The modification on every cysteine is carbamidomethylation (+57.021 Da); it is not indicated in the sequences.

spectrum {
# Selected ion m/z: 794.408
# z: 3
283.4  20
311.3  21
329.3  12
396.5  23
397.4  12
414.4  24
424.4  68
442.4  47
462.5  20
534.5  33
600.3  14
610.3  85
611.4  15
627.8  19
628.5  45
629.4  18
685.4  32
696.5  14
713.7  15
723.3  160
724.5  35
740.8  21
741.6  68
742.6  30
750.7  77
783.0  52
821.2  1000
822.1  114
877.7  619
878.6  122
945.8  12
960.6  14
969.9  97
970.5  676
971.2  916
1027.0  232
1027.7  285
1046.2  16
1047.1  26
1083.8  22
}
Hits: {"GGTLLWIPEETHEVNKDSSLR": "90%"}
Modifications: none
Molecular formula: C104H165N29O35
Backbone bonds with an ion: 6 of 20
Protein: DNA-directed RNA polymerase subunit beta' (rpoC2, B1XHW1)
Position in protein: 620-640
Measured neutral mass: 2380.202 Da
Order taken from the database: G1-T3, P8-D17, S18-R21
Peak identities:
ion	m/z
b4-H2O	311.3
a5	414.4
b5-H2O	424.4
b5	442.4
y4	462.5
b6-H2O	610.3
b6-H2O isotope	611.4
b6	628.5
b6 isotope	629.4
y17(3+)	685.4
b7	741.6
b7 isotope	742.6
y14(2+)	821.2
y15(2+)	877.7
y16(2+)	970.5
y17(2+)	1027.0
y18(2+)	1083.8

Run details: The study covers Synechococcus sp. and Picosynechococcus sp. PCC 7002. The sample: strain: PCC 7002; material: cells; medium: A+ medium, 37 °C, continuous light; treatment: biotin-phenol 2.5 mM 30 min then H2O2 10 mM 1 min (APEX2 labelling); extract: streptavidin enrichment of biotinylated proteins, on-bead trypsin digest. Cleaved with trypsin. The mass spectrometer used for acquisition was Q Exactive HF-X. Expect fragment mass errors of up to 0.5 m/z.